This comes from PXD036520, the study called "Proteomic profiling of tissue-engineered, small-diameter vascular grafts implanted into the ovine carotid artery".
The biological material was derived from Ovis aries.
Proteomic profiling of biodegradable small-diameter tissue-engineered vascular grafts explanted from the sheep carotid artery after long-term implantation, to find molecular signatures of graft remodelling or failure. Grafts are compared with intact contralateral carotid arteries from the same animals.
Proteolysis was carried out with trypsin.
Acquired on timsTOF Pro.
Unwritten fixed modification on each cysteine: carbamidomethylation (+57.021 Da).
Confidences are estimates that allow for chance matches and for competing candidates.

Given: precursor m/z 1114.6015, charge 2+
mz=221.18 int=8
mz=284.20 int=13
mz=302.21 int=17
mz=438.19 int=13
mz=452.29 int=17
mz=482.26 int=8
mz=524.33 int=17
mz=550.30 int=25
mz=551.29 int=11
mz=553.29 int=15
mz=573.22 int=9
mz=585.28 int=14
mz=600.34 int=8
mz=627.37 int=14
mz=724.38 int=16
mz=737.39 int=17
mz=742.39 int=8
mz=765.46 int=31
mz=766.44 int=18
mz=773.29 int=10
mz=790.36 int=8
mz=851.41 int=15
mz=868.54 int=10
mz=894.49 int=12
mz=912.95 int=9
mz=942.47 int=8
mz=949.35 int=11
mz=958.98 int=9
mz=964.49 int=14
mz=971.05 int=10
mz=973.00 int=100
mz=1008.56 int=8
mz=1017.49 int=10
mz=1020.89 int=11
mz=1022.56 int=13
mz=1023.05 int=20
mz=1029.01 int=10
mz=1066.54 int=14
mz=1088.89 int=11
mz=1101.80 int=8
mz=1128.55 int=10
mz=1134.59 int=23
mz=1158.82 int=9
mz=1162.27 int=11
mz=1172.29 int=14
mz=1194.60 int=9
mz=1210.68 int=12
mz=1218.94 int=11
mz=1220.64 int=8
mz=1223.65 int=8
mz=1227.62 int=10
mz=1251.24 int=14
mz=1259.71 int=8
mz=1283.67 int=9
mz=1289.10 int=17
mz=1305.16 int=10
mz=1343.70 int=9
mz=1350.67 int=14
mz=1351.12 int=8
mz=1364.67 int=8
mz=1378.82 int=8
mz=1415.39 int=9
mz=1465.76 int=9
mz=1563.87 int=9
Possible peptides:
1. ALVPAAELLESGIIDWDLFR - strong
Modified residues: none
Molecular formula: C104H162N24O30
Monoisotopic mass: 2227.1889 Da
Mass error: -0.2 ppm
Matched intensity: 31%
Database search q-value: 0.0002
Interpreted peaks: y4 550.30, y6 +DW 851.41, y7 +I 964.49, y9 +GI 1134.59, y11 +ES 1350.67, y17++ 973.00, y18++ +V 1022.56, b3 +ALV 284.20, b5 +PA 452.29, b8 +AEL 765.46